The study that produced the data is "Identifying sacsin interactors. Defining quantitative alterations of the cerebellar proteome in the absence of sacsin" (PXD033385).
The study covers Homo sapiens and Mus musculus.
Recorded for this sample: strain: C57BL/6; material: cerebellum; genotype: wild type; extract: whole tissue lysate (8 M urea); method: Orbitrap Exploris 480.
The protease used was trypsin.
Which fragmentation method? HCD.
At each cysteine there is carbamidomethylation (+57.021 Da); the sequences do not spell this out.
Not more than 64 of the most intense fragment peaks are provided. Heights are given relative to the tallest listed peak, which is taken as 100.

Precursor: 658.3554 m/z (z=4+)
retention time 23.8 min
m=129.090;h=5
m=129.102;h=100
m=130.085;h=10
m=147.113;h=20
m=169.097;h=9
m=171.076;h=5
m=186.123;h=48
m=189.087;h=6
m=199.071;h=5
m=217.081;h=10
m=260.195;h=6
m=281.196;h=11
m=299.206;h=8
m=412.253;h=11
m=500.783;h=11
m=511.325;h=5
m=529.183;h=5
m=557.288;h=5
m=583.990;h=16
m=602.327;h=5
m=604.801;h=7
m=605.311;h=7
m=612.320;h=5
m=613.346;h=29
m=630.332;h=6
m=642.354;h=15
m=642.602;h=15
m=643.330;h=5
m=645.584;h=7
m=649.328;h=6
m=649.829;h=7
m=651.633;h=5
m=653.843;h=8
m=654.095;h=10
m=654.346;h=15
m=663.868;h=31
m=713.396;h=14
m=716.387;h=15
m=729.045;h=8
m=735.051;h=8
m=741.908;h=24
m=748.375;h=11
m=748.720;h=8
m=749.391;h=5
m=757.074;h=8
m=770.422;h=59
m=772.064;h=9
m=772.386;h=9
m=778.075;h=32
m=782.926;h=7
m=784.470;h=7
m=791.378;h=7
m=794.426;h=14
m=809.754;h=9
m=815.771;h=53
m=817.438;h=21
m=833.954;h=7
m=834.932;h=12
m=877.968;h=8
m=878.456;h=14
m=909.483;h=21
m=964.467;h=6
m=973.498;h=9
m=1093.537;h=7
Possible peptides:
1. GKLEEQKPERVKPFM(+15.99)TGAAEQIK (0.99)
Chemical formula: C115H192N32O36S
Mass error: +1.0 ppm
Explained intensity: 51%
Bond coverage: 12 of 22
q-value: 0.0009
Source protein: Translationally-controlled tumor protein (Tpt1, P63028)
Protein positions: 101-123
Taxon: Mus musculus
Measured neutral mass: 2629.392 Da
Order taken from the database: G1-K2, Q6-K7, P8-K12, P13-F14, G17-E20
Fragment assignments:
| m/z | ion |
|---|---|
| 147.113 | y1 |
| 260.195 | y2 |
| 716.387 | y7 |
| 817.438 | y8 |
| 964.467 | y9 |
| 604.801 | y11^2 |
| 909.483 | y16^2 |
| 735.051 | y19^3 |
| 778.075 | y20^3 |
| 815.771 | y21^3 |
| 186.123 | b2 |
| 299.206 | b3 |
| 557.288 | b5 |
| 833.954 | b14^2 |
| 748.375 | b20^3 |
| 129.102 | y1-H2O |
| 130.085 | y1-NH3 |
| 642.354 | y6-NH3 |
| 1093.537 | y10-H2O |
| 169.097 | b2-NH3 |
| 281.196 | b3-H2O |
| 653.843 | p-H2O^4 |
| 654.095 | p-NH3^4 |
| 654.346 | p-NH3^4 M+1 |